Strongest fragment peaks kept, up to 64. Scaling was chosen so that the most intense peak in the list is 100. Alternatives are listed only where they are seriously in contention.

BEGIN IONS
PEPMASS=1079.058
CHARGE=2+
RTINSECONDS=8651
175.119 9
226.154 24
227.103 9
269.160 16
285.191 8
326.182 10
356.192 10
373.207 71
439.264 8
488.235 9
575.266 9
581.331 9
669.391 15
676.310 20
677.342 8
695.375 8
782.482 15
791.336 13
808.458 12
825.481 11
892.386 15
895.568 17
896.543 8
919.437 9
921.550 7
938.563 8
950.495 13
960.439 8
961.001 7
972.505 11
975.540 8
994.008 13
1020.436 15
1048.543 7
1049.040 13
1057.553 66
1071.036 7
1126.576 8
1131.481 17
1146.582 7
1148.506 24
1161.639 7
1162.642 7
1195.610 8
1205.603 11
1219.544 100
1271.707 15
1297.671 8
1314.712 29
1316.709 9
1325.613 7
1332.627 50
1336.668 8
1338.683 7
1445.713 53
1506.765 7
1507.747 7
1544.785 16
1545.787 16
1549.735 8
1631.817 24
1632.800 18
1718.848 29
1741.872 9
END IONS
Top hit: [+43.0058]-LGPKSSVLIAQQTDTSDPEK - 65%; or LGPK[+43.0058]SSVLIAQQTDTSDPEK - 30%
Positional isomers that this scan does not fully resolve.
Protein's organism: Homo sapiens
Identified fragments (best match):
| m/z | ion |
|---|---|
| 226.154 | int(PK) |
| 227.103 | int(PE) |
| 373.207 | y3 |
| 439.264 | b4 |
| 488.235 | y4 |
| 575.266 | y5 |
| 676.310 | y6 |
| 695.375 | b7-NH3 |
| 791.336 | y7 |
| 808.458 | b8-NH3 |
| 825.481 | b8 |
| 892.386 | y8 |
| 921.550 | b9-NH3 |
| 938.563 | b9 |
| 972.505 | y18^2 |
| 1020.436 | y9 |
| 1131.481 | y10-NH3 |
| 1148.506 | y10 |
| 1219.544 | y11 |
| 1332.627 | y12 |
| 1445.713 | y13 |
| 1544.785 | y14 |
| 1545.787 | y14 13C |
| 1631.817 | y15 |
| 1718.848 | y16 |

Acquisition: The sample comes from Homo sapiens. Experimental condition: strain: LoVo. The protease used was trypsin. Fragmentation technique: HCD.